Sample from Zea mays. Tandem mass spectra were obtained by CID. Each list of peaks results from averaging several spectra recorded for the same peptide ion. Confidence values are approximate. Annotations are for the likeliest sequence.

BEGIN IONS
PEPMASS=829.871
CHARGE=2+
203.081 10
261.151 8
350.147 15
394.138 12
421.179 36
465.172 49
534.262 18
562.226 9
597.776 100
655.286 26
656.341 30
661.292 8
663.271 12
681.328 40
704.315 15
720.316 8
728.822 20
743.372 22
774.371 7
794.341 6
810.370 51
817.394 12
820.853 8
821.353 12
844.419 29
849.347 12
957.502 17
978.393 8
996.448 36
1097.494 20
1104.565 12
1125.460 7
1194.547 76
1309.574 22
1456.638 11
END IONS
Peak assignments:
261.151  y3
421.179  y4
534.262  y5
681.328  y6
810.370  y7
996.448  y8
1097.494  y9
1194.547  y10
597.776  y10(2+)
1309.574  y11
655.286  y11(2+)
1456.638  y12
728.822  y12(2+)
794.341  y13(2+)
203.081  b2
350.147  b3
465.172  b4
562.226  b5
663.271  b6
849.347  b7
978.393  b8
1125.460  b9
720.316  y12-NH3(2+)
820.853  prec-H2O(2+)
821.353  prec-NH3(2+)
394.138  internal-MFD
661.292  internal-PTWEF
774.371  internal-PTWEFI
Call: AMFDPTWEFIC(+57.02)GGK, probability 99%
Modified residues: carbamidomethylation on C11; Explained intensity: 83%; Bond coverage: 11 of 13